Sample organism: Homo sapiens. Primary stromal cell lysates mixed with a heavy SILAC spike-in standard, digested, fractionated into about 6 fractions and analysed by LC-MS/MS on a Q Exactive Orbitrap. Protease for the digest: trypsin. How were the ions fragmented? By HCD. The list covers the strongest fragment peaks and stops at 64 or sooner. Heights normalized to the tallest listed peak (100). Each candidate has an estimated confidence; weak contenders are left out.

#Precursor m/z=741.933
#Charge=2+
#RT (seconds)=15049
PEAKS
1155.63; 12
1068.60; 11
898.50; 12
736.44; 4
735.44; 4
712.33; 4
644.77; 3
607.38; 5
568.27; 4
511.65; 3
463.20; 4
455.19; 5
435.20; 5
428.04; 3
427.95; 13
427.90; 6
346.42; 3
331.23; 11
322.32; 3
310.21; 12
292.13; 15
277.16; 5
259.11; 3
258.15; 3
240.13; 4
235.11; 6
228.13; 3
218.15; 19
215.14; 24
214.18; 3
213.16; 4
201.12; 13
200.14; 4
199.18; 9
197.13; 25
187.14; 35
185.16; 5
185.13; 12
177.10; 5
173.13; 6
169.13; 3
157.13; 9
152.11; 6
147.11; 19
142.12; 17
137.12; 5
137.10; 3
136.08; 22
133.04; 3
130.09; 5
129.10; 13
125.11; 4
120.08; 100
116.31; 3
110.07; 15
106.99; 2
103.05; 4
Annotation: {"187.14": "a2", "197.13": "b2-H2O", "215.14": "b2", "136.08": "immonium Y", "218.15": "y2", "147.11": "y1", "292.13": "YQ internal", "129.10": "y1-H2O", "201.12": "y2-NH3", "185.13": "IA internal", "1155.63": "y10", "898.50": "y7", "310.21": "b3-H2O", "331.23": "y3", "1068.60": "y9", "157.13": "IA-CO internal", "130.09": "y1-NH3", "455.19": "YQY internal", "607.38": "y5", "277.16": "IY internal", "568.27": "IYQY internal", "200.14": "y2-H2O", "735.44": "y6", "240.13": "LSG-H2O internal", "258.15": "LSG internal"}
ID: LTLSGIYQYIIAK
Conf.: 99%
Not ruled out: nothing close
Modifications: none | Calculated mass: 1481.8494 Da | Explained intensity: 54% | From protein: Forkhead box protein L2 (FOXL2, P58012) | Position in protein: 75-87 | Precursor neutral mass: 1481.851 Da | Order not shown by the fragments: L1-T2, G5-I6, Y9-I10